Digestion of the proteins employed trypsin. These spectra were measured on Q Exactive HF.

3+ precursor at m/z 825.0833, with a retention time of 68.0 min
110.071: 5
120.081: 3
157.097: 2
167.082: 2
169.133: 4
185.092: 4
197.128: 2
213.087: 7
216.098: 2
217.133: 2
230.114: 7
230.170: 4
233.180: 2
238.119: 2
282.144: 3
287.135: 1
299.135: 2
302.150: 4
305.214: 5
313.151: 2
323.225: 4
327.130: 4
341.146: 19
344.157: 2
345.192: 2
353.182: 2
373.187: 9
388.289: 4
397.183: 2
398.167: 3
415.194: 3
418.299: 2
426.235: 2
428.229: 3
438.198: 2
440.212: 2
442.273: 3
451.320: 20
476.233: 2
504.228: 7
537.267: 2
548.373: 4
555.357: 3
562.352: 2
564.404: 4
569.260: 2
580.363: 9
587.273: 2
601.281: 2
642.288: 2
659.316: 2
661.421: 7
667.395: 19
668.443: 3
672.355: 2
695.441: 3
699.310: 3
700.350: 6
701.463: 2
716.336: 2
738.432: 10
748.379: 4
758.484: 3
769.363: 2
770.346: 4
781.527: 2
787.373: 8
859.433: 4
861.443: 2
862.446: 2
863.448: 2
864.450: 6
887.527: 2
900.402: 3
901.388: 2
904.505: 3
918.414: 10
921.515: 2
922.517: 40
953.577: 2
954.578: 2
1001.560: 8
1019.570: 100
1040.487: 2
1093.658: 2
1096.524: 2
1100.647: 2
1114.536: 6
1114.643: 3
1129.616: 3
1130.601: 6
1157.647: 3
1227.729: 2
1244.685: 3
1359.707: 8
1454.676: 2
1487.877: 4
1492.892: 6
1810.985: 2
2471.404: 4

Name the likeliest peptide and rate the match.
1. QSGAAPFGAMPVPDQPPSASEK(tmtpro) 99%

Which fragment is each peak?
y7 = 1019.570 | y6 = 922.517 | y1 = 451.320 | y3 = 667.395 | PDQ internal = 341.146 | y4 = 738.432 | b10 = 918.414 | y2 = 580.363 | APFG internal = 373.187 | y7-H2O = 1001.560 | b9 = 787.373 | y10 = 1359.707 | PFGAM internal = 504.228 | PD internal = 213.087 | b12 = 1114.536 | y8-NH3 = 1130.601 | whole tag = 305.214 | b9-NH3 = 770.346 | PV-CO internal = 169.133 | PS internal = 185.092 | PFG internal = 302.150 | b4-NH3 = 327.130 | y6-H2O = 904.505 | y8-H2O = 1129.616 | b5 = 415.194 | b5-NH3 = 398.167 | b10-H2O = 900.402 | F immonium = 120.081 | b8-NH3 = 699.310 | PPS internal = 282.144 | b8 = 716.336 | b5-H2O = 397.183 | PPSA internal = 353.182 | b9-H2O = 769.363 | VPDQ internal = 440.212 | PV internal = 197.128 | b2 = 216.098 | b10-NH3 = 901.388 | PFGAMP internal = 601.281 | b15 = 1454.676 | b7 = 659.316 | PS-CO internal = 157.097 | PPSASE internal = 569.260 | b7-NH3 = 642.288 | b12-H2O = 1096.524 | PS-H2O internal = 167.082 | y2-H2O = 562.352 | PVPDQ internal = 537.267 | PDQP internal = 438.198 | b4 = 344.157 | SGAA internal = 287.135

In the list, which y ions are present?
y1, y2, y3, y4, y6, y7 and y10.

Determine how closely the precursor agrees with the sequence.
Since the calculated m/z is 825.0833, the error works out to 0.0 ppm.